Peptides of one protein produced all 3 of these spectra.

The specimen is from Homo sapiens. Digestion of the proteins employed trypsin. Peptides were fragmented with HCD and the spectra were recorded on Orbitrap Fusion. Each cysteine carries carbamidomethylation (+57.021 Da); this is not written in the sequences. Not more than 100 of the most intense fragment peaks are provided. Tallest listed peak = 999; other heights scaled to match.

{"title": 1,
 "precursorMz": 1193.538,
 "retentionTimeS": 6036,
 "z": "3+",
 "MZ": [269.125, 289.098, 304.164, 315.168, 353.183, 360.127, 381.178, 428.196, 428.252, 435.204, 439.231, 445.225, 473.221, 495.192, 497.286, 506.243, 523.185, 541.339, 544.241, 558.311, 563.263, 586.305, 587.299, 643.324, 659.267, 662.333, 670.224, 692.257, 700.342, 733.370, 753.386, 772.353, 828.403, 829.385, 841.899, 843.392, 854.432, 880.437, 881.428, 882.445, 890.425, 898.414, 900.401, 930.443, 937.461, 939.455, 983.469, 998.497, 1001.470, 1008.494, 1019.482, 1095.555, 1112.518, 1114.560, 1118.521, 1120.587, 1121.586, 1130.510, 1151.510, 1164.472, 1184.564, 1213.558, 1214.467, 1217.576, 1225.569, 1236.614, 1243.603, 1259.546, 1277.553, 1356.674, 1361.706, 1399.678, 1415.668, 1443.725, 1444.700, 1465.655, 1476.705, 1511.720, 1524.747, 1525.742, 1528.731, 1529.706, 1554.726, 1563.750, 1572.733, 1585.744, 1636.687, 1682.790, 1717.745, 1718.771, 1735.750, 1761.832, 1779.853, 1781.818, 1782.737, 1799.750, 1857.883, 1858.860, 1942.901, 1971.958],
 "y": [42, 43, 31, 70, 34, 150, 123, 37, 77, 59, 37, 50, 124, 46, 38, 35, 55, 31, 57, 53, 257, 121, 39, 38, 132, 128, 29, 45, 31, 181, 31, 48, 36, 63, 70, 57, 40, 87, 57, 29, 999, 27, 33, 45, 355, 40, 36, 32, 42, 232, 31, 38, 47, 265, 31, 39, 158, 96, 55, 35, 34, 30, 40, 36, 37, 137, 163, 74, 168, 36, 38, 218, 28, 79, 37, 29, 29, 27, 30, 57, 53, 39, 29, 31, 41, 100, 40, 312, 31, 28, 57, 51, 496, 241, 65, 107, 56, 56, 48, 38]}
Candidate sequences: {"AGCALLGGETAEM(ox)PDM(ox)YPPGEYDLAGFAVGAMER": "near certain"}
Ions assigned: b3 at 289.098 | y2 at 304.164 | M(ox)PD internal at 360.127 | PPGE internal at 381.178 | y3 at 435.204 | a5 at 445.225 | b5 at 473.221 | y4 at 506.243 | PDM(ox)Y internal at 523.185 | PPGEY internal at 544.241 | a6 at 558.311 | y5 at 563.263 | b6 at 586.305 | b7 at 643.324 | PPGEYD internal at 659.267 | y6 at 662.333 | b8 at 700.342 | y7 at 733.370 | b9 at 829.385 | y16²⁺ at 841.899 | y8 at 880.437 | y17-H2O²⁺ at 881.428 | y17²⁺ at 890.425 | b10 at 930.443 | y9 at 937.461 | b11-H2O at 983.469 | b11 at 1001.470 | y10 at 1008.494 | b12-H2O at 1112.518 | y11 at 1121.586 | b12 at 1130.510 | y21²⁺ at 1151.510 | b13-CH4SO at 1213.558 | y12 at 1236.614 | b13-H2O at 1259.546 | b13 at 1277.553 | y13 at 1399.678 | y14 at 1528.731 | y15 at 1585.744 | b16 at 1636.687 | y16 at 1682.790 | y17-H2O at 1761.832 | y17 at 1779.853 | b17 at 1799.750 | y18 at 1942.901
Probably co-isolated: NSLLIAPMPTASTAQILGNNESIEPYTSNIYTR (3+, m/z 1193.94): b3 at 315.168 | b4 at 428.252 | y3 at 439.231 | b5 at 541.339 | y9 at 1114.560 | y10 at 1243.603 | y12 at 1443.725

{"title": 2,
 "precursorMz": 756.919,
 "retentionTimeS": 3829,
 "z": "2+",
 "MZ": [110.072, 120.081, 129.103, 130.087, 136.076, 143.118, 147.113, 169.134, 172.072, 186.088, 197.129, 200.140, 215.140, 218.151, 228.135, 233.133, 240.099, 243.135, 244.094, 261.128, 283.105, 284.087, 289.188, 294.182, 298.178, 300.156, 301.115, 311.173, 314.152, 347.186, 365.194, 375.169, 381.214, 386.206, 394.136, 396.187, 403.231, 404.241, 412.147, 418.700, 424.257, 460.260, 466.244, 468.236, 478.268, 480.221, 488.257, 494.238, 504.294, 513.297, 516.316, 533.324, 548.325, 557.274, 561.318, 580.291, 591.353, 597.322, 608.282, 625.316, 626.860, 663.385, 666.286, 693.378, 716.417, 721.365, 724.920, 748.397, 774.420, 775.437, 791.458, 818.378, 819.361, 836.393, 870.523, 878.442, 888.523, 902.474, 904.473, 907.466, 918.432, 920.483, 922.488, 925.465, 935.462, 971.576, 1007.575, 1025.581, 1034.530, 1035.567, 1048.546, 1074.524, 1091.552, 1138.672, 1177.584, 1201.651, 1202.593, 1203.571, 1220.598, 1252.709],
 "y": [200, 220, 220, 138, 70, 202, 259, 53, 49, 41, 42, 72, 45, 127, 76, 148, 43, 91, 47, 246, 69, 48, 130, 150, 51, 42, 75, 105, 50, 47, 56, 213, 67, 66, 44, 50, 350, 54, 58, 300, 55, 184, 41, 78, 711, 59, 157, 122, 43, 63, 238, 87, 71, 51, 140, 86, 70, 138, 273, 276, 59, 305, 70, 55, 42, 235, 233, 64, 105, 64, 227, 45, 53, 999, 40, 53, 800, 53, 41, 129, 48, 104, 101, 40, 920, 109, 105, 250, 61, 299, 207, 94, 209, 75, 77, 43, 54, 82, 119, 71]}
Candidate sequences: {"M(ox)LNIHPSLLPSFK": "near certain"}
Ions assigned: imm(H) at 110.072 | imm(F) at 120.081 | y1-H2O at 129.103 | y1-NH3 at 130.087 | y1 at 147.113 | b2-CH4SO at 197.129 | LN-CO internal at 200.140 | LN internal at 228.135 | a2 at 233.133 | b2 at 261.128 | y2 at 294.182 | PSL internal at 298.178 | b3-CH4SO at 311.173 | NIH internal at 365.194 | b3 at 375.169 | y3 at 381.214 | b4-CH4SO at 424.257 | y4-H2O at 460.260 | y4 at 478.268 | b4 at 488.257 | y9-H2O²⁺ at 504.294 | y9²⁺ at 513.297 | y10-NH3²⁺ at 561.318 | y5 at 591.353 | a5 at 597.322 | b5 at 625.316 | y11²⁺ at 626.860 | precursor-CH4SO²⁺ at 724.920 | y8 at 888.523 | b8-H2O at 904.473 | b8 at 922.488 | b9-CH4SO at 971.576 | y9-H2O at 1007.575 | y9 at 1025.581 | b9 at 1035.567 | y10 at 1138.672 | b11-H2O at 1201.651 | y11 at 1252.709

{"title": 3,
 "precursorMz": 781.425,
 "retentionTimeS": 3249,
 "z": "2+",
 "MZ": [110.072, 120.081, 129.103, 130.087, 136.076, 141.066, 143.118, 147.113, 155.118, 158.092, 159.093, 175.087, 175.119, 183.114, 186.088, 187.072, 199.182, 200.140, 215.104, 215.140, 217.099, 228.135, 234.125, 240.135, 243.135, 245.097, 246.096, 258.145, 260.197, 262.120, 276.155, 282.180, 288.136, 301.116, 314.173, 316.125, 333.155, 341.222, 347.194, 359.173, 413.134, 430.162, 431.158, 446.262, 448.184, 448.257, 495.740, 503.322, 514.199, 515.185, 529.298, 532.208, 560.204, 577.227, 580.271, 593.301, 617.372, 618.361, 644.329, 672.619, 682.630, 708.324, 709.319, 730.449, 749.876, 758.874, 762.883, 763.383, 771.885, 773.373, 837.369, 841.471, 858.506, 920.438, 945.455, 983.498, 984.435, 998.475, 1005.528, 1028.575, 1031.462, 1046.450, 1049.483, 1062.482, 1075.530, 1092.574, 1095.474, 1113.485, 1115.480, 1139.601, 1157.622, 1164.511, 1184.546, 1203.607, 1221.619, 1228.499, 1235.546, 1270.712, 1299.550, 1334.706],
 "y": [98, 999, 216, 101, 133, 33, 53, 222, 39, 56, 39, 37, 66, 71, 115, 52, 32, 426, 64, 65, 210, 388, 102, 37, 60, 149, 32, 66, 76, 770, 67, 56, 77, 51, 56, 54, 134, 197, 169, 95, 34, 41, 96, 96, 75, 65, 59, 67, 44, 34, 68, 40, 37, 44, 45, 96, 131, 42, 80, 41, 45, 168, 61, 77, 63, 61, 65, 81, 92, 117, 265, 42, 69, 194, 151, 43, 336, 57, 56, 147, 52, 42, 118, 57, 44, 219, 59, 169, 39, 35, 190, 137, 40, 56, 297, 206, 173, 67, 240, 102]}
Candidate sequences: {"NLIESM(ox)QINGSVLK": "near certain"}
Ions assigned: y1-H2O at 129.103 | y1-NH3 at 130.087 | y1 at 147.113 | a2 at 200.140 | b2 at 228.135 | y2 at 260.197 | b3 at 341.222 | y5 at 503.322 | y7 at 730.449 | y8-NH3 at 841.471 | y8 at 858.506 | y10-CH4SO at 1028.575 | y10 at 1092.574 | y11-CH4SO at 1157.622 | y11-H2O at 1203.607 | y11 at 1221.619 | y12-CH4SO at 1270.712 | y12 at 1334.706
Probably co-isolated: FNADEFEDM(ox)VAEK (2+, m/z 780.84): b2 at 262.120 | y2 at 276.155 | b3 at 333.155 | y3 at 347.194 | y4 at 446.262 | b4 at 448.184 | b5 at 577.227 | y5 at 593.301 | y6 at 708.324 | y7 at 837.369 | y8 at 984.435 | y9 at 1113.485 | y11 at 1299.550

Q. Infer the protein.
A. Trifunctional purine biosynthetic protein adenosine-3 (GART, P22102).

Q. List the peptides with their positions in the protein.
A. AGCALLGGETAEMPDMYPPGEYDLAGFAVGAMER (562-595), NLIESMQINGSVLK (780-793), MLNIHPSLLPSFK (911-923).

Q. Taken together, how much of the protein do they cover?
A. Coverage 6% (61/1010 residues).